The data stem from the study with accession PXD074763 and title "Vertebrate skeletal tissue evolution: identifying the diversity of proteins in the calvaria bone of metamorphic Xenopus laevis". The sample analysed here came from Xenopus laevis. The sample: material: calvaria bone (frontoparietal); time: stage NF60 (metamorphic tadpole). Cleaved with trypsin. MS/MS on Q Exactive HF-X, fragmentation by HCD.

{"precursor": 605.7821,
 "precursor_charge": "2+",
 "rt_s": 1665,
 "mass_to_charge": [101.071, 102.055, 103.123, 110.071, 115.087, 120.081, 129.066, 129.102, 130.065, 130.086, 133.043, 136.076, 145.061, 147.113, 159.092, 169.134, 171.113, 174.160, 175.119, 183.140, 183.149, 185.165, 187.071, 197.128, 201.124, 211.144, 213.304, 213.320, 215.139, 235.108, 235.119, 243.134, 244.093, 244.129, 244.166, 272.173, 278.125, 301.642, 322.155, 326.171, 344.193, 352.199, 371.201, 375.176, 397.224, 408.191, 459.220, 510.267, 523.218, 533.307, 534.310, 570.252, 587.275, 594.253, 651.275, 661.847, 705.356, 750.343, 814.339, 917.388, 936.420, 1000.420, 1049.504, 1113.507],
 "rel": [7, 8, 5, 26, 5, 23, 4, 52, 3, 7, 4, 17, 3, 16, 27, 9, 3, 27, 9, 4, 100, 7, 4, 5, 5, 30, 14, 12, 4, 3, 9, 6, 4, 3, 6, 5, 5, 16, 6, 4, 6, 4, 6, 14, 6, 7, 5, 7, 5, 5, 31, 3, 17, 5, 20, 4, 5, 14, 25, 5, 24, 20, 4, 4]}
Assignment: PIWYGADM[+15.9949]NK
Match probability: 0.99
Calculated mass: 1209.5488 Da
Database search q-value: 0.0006
Neutral mass: 1209.550 Da
Stretches of unproven order: M8-N9
Identified fragments: 183.149 = a2, 129.102 = y1-H2O, 211.144 = b2, 159.092 = Imm-W, 814.339 = y7, 936.420 = y8-CH4SO, 651.275 = y6, 1000.420 = y8, 136.076 = Imm-Y, 587.275 = y6-CH4SO, 147.113 = y1, 750.343 = y7-CH4SO, 130.086 = y1-NH3, 408.191 = y3, 344.193 = y3-CH4SO, 397.224 = b3, 523.218 = y4, 459.220 = y4-CH4SO, 594.253 = y5, 1049.504 = y9-CH4SO, 244.093 = int GAD, 1113.507 = y9, 244.129 = y2-NH3